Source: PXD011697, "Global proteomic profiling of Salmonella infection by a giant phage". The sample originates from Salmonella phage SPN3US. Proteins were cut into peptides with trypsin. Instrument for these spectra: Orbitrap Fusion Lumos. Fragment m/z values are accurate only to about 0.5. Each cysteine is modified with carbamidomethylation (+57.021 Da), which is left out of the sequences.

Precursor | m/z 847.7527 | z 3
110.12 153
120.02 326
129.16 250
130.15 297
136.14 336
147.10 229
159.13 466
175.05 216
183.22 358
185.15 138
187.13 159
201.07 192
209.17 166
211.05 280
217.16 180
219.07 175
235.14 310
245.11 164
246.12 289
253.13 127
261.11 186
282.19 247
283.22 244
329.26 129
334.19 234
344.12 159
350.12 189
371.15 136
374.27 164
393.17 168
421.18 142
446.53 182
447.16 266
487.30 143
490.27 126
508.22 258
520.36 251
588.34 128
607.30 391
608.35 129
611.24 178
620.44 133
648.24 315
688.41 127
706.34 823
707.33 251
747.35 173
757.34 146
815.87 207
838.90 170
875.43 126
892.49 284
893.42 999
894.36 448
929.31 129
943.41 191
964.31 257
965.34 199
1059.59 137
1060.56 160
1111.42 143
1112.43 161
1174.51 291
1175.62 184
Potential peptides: {"HAAIDVVWM(ox)AEQPLAPGQSYDVK": 0.99}
Mods: oxidation on M9; Calculated mass: 2540.2370 Da; Error: -0.3 ppm; Matched intensity: 52%; Backbone bonds with an ion: 14 of 22; Observed mass: 2540.236 Da
What each peak is: 147.10 = y1; 246.12 = y2; 611.24 = y5; 893.42 = y8; 964.31 = y9; 1174.51 = y11; 209.17 = b2; 393.17 = b4; 508.22 = b5; 607.30 = b6; 706.34 = b7; 892.49 = b8; 520.36 = b9++; 620.44 = b11++; 344.12 = y3-NH3; 490.27 = b5-H2O; 688.41 = b7-H2O; 815.87 = b15-H2O++; 447.16 = y8++ or b8++; 110.12 = immonium H; 136.14 = immonium Y; 159.13 = immonium W; 608.35 = b6 isotope; 707.33 = b7 isotope; 894.36 = y8 isotope; 965.34 = y9 isotope; 1175.62 = y11 isotope